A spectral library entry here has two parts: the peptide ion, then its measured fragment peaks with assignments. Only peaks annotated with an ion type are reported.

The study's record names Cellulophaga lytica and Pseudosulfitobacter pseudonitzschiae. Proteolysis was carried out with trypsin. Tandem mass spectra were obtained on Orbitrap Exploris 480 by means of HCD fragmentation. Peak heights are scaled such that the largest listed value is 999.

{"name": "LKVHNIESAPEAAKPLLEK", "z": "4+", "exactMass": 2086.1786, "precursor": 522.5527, "ions": [[110.071, 165, "imm H"], [129.102, 999, "y1-18"], [130.086, 113, "y1-17"], [147.113, 192, "y1"], [200.139, 131, "internal AK"], [227.103, 183, "internal PE"], [237.135, 119, "internal VH"], [296.682, 137, "b5^2+"], [298.141, 109, "internal APE"], [417.745, 109, "b7^2+"], [435.276, 115, "y8^2+"], [496.781, 136, "b9^2+"], [548.325, 826, "y10^2+"], [582.986, 145, "y16^3+"], [583.843, 112, "y11^2+"], [599.377, 455, "y5"], [616.006, 166, "y17^3+"], [627.359, 222, "y12^2+"], [658.706, 212, "y18^3+"], [682.874, 106, "y13-18^2+"], [691.880, 225, "y13^2+"], [727.475, 105, "y6"], [798.511, 127, "y7"], [817.459, 120, "b7-17"], [869.546, 182, "y8"], [992.555, 150, "b9"], [1095.640, 192, "y10"]]}
Confidence in the match: near certain, 99%

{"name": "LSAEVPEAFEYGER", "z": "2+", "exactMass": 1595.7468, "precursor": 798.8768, "ions": [[120.081, 49, "imm F"], [136.076, 33, "imm Y"], [175.119, 33, "y1"], [183.113, 42, "b2-18"], [201.087, 60, "internal AE"], [201.123, 40, "b2"], [254.151, 66, "b3-18"], [300.156, 41, "internal AEV"], [373.208, 40, "a4"], [383.193, 34, "b4-18"], [387.188, 94, "internal SAEV"], [401.204, 166, "b4"], [472.278, 54, "a5"], [482.264, 25, "b5-18"], [500.271, 41, "b5"], [524.248, 32, "y4"], [549.249, 101, "y9^2+"], [871.395, 54, "y7"], [1000.436, 37, "y8"], [1097.491, 999, "y9"], [1196.557, 80, "y10"], [1325.589, 31, "y11"]]}
Confidence in the match: very likely, 90%

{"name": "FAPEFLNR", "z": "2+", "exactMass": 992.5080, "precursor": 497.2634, "ions": [[120.081, 380, "imm F"], [175.119, 47, "y1"], [191.118, 283, "a2"], [199.108, 223, "internal PE-28"], [219.113, 118, "b2"], [227.103, 278, "internal PE"], [289.163, 34, "y2"], [374.173, 52, "internal PEF"], [379.206, 45, "y6-18^2+"], [379.698, 36, "y6-17^2+"], [388.209, 999, "y6^2+"], [402.247, 120, "y3"], [549.315, 649, "y4"], [678.358, 492, "y5"], [775.410, 720, "y6"], [846.445, 45, "y7"]]}
Confidence in the match: near certain, 99%

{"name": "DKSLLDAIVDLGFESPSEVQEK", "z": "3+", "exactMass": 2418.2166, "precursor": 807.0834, "ions": [[102.055, 144, "imm E"], [120.081, 758, "imm F"], [129.103, 160, "y1-18"], [147.114, 212, "y1"], [201.123, 155, "internal SL"], [205.097, 169, "internal GF"], [244.134, 145, "b2"], [404.212, 156, "y3"], [408.709, 443, "y7^2+"], [557.319, 133, "b5"], [743.393, 371, "b7"], [816.409, 999, "y7"], [838.464, 173, "b8-18"], [856.477, 344, "b8"], [903.447, 897, "y8"], [1032.484, 344, "y9"], [1070.587, 407, "b10"], [1236.584, 385, "y11"]]}
Confidence in the match: near certain, 99%

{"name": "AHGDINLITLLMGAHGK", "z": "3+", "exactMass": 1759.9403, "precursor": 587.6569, "ions": [[110.071, 101, "imm H"], [187.144, 120, "internal IT-28"], [197.128, 52, "internal IT-18"], [204.134, 54, "y2"], [209.104, 219, "b2"], [215.139, 107, "internal IT"], [266.125, 59, "b3"], [304.642, 75, "b6^2+"], [341.192, 227, "y3"], [361.185, 111, "b7^2+"], [381.150, 56, "b4"], [397.165, 61, "internal MGAH"], [412.233, 64, "y4"], [417.726, 52, "b8^2+"], [459.247, 214, "b9-18^2+"], [468.251, 223, "b9^2+"], [469.252, 374, "y5"], [494.238, 140, "b5"], [515.787, 57, "b10-18^2+"], [600.292, 654, "y6"], [608.278, 754, "b6"], [693.369, 114, "a7"], [704.344, 59, "b7-17"], [713.377, 536, "y7"], [721.363, 999, "b7"], [826.462, 275, "y8"], [834.444, 176, "b8"], [909.497, 50, "y9-18"], [917.488, 240, "b9-18"], [927.509, 786, "y9"], [935.495, 132, "b9"], [1030.573, 45, "b10-18"], [1040.603, 90, "y10"], [1048.583, 66, "b10"]]}
Confidence in the match: near certain, 99%